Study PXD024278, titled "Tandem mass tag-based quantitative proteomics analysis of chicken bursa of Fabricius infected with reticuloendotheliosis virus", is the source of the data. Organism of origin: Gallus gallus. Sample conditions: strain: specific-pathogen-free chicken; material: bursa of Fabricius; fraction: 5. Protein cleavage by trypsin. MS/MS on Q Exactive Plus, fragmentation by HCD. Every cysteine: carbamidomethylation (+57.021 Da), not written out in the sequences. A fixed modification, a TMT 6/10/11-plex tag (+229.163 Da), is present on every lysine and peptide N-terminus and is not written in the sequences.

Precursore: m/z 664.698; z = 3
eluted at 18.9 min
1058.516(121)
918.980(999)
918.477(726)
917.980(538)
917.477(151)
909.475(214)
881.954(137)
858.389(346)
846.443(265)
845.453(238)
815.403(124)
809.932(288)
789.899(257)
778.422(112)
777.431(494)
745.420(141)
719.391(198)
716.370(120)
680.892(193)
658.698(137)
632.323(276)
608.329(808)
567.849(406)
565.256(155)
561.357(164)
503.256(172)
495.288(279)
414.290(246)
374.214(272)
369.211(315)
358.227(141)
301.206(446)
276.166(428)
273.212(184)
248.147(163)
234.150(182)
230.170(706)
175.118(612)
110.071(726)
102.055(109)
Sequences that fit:
  ALFTDKPEEEAQR	almost certain, 99%
Modifications: only the fixed ones
Chemical formula: C82[13C]8H144N20[15N]2O28
Calculated monoisotopic mass: 1991.0730 Da
Matched intensity: 54%
Measured neutral mass: 1991.072 Da
Assigned peaks:
mz,ion
175.118,y1
374.214,y3
503.256,y4
858.389,y7
608.329,y8^2
716.370,y10^2
789.899,y11^2
846.443,y12^2
301.206,b1
414.290,b2
561.357,b3
777.431,b5
567.849,b6^2
680.892,b8^2
745.420,b9^2
809.932,b10^2
845.453,b11^2
909.475,b12^2
273.212,a1
658.698,p-18^3
102.055,imm. E
230.170,whole tag